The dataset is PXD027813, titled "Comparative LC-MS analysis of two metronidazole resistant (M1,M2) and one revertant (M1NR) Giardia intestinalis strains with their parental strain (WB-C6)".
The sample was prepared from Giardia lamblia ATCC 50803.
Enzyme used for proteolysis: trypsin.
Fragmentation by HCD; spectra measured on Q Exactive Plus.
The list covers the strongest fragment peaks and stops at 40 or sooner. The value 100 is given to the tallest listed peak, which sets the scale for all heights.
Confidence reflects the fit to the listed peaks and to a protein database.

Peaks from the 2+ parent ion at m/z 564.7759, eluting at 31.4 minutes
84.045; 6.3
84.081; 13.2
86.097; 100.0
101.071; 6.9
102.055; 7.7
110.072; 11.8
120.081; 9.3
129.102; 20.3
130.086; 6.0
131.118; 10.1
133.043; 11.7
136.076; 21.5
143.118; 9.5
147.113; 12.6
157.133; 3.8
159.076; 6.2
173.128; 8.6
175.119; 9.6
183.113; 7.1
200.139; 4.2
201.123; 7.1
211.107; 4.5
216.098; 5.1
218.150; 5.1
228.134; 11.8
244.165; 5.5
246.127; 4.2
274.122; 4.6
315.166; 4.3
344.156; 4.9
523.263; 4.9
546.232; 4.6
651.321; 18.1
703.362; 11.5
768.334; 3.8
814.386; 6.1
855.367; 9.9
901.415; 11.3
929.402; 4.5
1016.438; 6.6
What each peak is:
- y1, 175.119
- y4, 523.263
- y6, 651.321
- y7, 814.386
- y8, 901.415
- b2, 228.134
- b3, 315.166
- b2-NH3, 211.107
- a2, 200.139
- imm(L/I), 86.097
- imm(Y), 136.076
Candidate sequences:
1) LNSYGAAYNR: 0.99
Mods: none
Formula: C49H73N15O16
Intensity explained: 46%
Cleavages seen: 5 of 9
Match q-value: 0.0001
From protein: Acyl-CoA synthetase (GL50803_0016667, A8B4I3)
Protein positions: 424-433
Observed mass: 1127.537 Da
Order taken from the database: L1-N2, G5-A6, A7-N9